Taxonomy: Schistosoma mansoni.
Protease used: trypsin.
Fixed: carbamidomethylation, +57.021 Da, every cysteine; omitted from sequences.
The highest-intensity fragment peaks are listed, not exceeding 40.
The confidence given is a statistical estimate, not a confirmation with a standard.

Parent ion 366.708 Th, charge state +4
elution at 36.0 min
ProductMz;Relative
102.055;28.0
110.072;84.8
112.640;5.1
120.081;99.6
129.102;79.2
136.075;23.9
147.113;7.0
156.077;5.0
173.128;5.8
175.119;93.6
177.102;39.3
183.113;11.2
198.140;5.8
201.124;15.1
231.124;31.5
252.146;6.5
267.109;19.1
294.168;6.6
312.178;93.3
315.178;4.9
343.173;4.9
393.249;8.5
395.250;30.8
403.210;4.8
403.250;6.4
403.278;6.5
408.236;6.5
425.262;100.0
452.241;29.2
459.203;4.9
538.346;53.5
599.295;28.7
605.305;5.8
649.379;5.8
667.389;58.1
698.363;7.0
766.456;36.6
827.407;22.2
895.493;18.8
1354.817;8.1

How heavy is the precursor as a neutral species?
Taking the proton mass 1.00728 off the m/z and then multiplying by 4 gives 1462.803 Da.

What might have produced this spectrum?
VGFKHEVEIIHR
Probability correct: 0.99
Lower-ranked matches: none found

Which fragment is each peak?
425.262  y3
120.081  Imm-F
175.119  y1
312.178  y2
110.072  Imm-H
129.102  a2
667.389  y5
538.346  y4
766.456  y6
102.055  Imm-E
267.109  internal HE
895.493  y7
698.363  b6
294.168  y2-H2O
408.236  y3-NH3
649.379  y5-H2O